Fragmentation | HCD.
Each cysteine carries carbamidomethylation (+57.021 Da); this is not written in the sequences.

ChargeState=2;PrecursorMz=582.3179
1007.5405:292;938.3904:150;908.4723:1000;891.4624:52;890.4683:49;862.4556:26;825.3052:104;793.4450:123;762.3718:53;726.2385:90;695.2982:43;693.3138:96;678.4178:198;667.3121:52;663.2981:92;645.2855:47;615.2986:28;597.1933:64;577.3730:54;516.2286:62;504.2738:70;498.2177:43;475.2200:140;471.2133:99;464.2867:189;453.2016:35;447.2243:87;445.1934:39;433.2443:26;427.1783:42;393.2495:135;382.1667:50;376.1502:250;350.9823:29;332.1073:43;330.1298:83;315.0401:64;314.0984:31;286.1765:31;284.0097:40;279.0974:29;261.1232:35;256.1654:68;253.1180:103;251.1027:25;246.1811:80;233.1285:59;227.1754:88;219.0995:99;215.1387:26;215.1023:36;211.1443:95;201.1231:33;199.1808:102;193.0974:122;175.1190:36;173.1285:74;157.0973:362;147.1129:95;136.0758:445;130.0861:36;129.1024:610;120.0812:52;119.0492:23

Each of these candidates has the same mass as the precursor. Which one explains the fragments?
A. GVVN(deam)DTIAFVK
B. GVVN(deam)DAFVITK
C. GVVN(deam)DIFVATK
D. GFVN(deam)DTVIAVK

The answer is A.

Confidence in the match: firm, 99%
Assignments: 120.0812 = F immonium; 129.1024 = a2; 130.0861 = y1-NH3; 147.1129 = y1; 157.0973 = b2; 215.1023 = internal VN(deam); 215.1387 = internal TI; 246.1811 = y2; 256.1654 = b3; 286.1765 = internal TIA; 314.0984 = internal N(deam)DT-H2O; 330.1298 = internal VN(deam)D; 332.1073 = internal N(deam)DT; 393.2495 = y3; 433.2443 = internal TIAF; 445.1934 = internal N(deam)DTI; 464.2867 = y4; 504.2738 = y9++; 577.3730 = y5; 678.4178 = y6; 793.4450 = y7; 890.4683 = y8-H2O; 908.4723 = y8; 1007.5405 = y9